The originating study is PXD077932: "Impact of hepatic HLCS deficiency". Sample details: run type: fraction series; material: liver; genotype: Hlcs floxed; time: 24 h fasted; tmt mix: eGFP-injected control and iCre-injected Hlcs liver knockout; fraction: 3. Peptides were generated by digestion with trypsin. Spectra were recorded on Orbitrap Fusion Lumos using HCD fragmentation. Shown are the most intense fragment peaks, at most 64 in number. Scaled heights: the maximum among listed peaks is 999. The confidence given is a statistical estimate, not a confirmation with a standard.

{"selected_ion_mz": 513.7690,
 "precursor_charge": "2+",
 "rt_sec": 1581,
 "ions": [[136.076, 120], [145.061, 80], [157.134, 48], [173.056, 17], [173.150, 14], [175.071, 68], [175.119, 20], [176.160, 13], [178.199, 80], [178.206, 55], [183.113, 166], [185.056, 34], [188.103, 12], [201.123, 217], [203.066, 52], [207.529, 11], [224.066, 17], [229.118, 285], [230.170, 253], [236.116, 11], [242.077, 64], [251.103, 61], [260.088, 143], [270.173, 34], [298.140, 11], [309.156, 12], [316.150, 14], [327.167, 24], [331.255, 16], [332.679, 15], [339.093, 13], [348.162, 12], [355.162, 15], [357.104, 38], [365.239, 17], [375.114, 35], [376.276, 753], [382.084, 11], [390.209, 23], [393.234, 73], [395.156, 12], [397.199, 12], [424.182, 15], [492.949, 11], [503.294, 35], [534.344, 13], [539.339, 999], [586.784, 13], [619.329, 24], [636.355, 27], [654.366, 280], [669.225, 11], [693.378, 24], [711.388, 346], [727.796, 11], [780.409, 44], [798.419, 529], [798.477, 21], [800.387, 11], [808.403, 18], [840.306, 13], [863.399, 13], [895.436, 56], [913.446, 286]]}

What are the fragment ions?
376.276 (y1 +K(tmt)), 539.339 (y2 +Y), 145.061 (b2 +SG), 260.088 (b3 +D), 375.114 (b4 +D), 242.077 (b3-18), 357.104 (b4-18), 136.076 (imm. Y), 230.170 (whole tag)

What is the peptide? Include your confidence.
SGDDIYK(tmt)
Chance of being right: 0.95
Could also be: none close